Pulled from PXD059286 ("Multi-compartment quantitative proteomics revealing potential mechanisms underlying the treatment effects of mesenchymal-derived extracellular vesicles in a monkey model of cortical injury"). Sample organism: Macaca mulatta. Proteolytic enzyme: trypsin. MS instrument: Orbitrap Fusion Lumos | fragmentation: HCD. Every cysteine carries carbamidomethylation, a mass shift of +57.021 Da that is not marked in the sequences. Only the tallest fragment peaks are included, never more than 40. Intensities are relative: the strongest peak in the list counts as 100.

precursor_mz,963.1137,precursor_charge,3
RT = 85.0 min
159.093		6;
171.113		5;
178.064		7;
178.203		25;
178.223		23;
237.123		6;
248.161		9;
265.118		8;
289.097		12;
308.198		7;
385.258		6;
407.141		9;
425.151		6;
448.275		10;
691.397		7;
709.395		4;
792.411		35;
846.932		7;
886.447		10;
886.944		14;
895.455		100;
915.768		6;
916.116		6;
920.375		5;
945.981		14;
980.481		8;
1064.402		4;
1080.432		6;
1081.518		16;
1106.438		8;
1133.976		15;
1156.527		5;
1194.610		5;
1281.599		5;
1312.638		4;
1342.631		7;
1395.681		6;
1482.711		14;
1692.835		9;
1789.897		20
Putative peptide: YTCQGNSWTPPISNSLTCEKDSLTK
Certainty: 0.99
Explained intensity: 64%
Bonds covered: 13 of 24
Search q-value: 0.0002
Residues whose order the peaks leave open: Y1-T2, Q4-W8, P11-I12, N14-S15, C18-E19, K20-D21, S22-L23, T24-K25
Fragment assignments: 159.093 W immonium, 237.123 a2, 248.161 y2, 265.118 b2, 289.097 internal-CQ, 308.198 internal-PPI, 407.141 b3-H2O, 425.151 b3, 448.275 y4, 691.397 y6, 846.932 y15++, 886.447 y16-H2O++, 886.944 y16-NH3++, 895.455 y16++, 945.981 y17++, 980.481 y8, 1080.432 b9-H2O, 1081.518 y9, 1194.610 y10, 1395.681 y12, 1482.711 y13, 1692.835 y15, 1789.897 y16